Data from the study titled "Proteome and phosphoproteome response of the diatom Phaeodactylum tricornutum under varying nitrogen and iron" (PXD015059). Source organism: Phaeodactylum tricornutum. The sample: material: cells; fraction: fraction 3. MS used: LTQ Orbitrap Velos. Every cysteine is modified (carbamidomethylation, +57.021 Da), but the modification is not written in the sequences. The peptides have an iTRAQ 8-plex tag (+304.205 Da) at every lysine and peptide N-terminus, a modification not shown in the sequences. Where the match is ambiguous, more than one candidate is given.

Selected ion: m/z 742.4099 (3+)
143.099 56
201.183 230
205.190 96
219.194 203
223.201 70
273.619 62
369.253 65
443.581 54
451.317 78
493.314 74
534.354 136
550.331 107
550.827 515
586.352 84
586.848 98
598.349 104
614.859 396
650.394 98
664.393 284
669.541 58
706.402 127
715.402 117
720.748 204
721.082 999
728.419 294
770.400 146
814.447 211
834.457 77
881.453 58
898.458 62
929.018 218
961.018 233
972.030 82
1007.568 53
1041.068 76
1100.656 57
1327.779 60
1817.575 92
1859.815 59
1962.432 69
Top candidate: KFTDAGVQGDM[Oxidation]K (high, 99%)
Modifications: oxidation on M11
Molecular formula: C76[13C]21H161N24[15N]3O29S
Monoisotopic mass: 2224.2290 Da
Mass error: -9.5 ppm
Matched intensity: 63%
Fragment matches: 369.253 is b1^2, 451.317 is y1, 493.314 is b3^2, 534.354 is y2-64, 550.827 is b4^2, 586.352 is b5^2, 586.848 is b5^2+i, 598.349 is y2, 614.859 is b6^2, 664.393 is b7^2, 706.402 is y4-64, 721.082 is p-64^3, 728.419 is b8^2, 770.400 is y4, 814.447 is b10^2, 834.457 is y5-64, 898.458 is y5, 1100.656 is b4, 1327.779 is b7